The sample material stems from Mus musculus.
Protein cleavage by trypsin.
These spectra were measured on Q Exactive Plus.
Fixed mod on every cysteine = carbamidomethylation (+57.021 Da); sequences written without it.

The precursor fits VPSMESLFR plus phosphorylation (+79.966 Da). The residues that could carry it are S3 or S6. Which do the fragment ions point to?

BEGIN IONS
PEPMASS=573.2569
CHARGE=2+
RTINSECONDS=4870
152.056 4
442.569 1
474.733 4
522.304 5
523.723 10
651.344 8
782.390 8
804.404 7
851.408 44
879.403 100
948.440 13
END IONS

The modified residue is S3: VPS[Phospho]MESLFR. Agreement with y(4) at 522.304, y(5) at 651.344 and y(6) at 782.390 is found for S3 but not for S6.

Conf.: 0.99
Interpreted peaks: y(8)-H3PO4++ at 474.733 | y(4) at 522.304 | y(8)++ at 523.723 | y(5) at 651.344 | y(6) at 782.390 | y(7)-H3PO4 at 851.408